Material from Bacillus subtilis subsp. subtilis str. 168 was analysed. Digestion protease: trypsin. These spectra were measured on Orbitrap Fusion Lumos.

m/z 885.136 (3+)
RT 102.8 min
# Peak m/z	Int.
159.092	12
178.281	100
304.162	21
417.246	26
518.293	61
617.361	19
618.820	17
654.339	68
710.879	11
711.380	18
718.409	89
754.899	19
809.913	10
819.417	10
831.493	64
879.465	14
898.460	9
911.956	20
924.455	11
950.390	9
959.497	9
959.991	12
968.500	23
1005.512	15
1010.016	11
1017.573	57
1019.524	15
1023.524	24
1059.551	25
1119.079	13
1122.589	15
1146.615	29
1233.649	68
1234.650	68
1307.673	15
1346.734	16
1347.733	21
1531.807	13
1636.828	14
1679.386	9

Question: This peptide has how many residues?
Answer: 26 residues in total.

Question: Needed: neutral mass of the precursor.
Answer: A neutral mass of 2652.386 Da follows from (m/z − 1.00728) × 3.

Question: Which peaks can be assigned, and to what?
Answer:
304.162	y2
417.246	y3
518.293	y4
617.361	y5
718.409	y6
831.493	y7
1017.573	y8
1146.615	y9
1233.649	y10
1346.734	y11
1531.807	y13
924.455	b11
1023.524	b12
1122.589	b13
618.820	b14++
1307.673	b15
654.339	b15++
710.879	b16++
1636.828	b18
911.956	b19++
968.500	b20++
1119.079	b23++
819.417	b10-H2O
1005.512	b12-H2O
809.913	b18-H2O++
959.497	b20-H2O++
959.991	b20-NH3++
1010.016	b21-H2O++
1059.551	b22-H2O++
879.465	precursor-NH3+++
159.092	Imm-W
711.380	b16++ isotope
1234.650	y10 isotope
1347.733	y11 isotope

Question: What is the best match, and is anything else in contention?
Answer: {"TSGGLHGVGASVVNALSEWLTVTIER": "secure"}

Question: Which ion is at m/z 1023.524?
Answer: mz=1023.524; ion=b12; description=the first 12 residues (TSGGLHGVGASV), charge 1+

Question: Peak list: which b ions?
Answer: b11, b12, b13, b14, b15, b16, b18, b19, b20 and b23.

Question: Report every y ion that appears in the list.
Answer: y2, y3, y4, y5, y6, y7, y8, y9, y10, y11 and y13.

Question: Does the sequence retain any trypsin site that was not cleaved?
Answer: No.